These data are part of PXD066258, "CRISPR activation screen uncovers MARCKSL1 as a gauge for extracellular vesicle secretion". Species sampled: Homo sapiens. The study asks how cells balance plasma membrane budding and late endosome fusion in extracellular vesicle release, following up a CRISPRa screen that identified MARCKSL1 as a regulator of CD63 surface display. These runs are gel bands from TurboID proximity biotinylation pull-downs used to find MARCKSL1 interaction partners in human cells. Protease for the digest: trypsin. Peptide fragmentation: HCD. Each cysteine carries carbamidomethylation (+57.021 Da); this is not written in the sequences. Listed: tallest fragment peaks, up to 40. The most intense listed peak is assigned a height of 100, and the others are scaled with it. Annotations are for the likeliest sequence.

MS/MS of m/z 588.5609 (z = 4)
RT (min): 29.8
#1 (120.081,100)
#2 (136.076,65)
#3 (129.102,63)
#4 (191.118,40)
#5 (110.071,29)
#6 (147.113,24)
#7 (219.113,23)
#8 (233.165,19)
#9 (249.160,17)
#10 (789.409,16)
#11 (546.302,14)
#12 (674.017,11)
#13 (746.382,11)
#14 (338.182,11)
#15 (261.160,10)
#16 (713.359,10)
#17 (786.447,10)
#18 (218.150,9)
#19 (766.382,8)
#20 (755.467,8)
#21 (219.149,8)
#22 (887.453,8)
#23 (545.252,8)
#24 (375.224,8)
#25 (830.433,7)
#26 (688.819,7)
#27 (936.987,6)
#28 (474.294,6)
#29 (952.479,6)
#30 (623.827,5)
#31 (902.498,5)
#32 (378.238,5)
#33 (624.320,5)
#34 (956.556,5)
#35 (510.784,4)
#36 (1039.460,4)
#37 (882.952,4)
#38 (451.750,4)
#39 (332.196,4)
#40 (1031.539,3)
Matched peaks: 120.081 imm. F | 129.102 y1-H2O | 147.113 y1 | 191.118 a2 | 218.150 y2 | 219.113 b2 | 233.165 internal-FL-CO | 261.160 internal-FL | 332.196 b3 | 451.750 y8 2+ | 674.017 y18 3+ | 766.382 y14 2+ | 789.409 y7 | 830.433 y15 2+ | 887.453 y16 2+ | 902.498 y8 | 936.987 y17 2+ | 1031.539 y9
What it could be:
1. AFLFVNKGLNTDELGQKEEAK | 99%
PTMs: none
Formula: C105H167N27O34
Mass error: -1.0 ppm
Species: Homo sapiens
Order taken from the database: A1-F2, G8-D12, G15-E19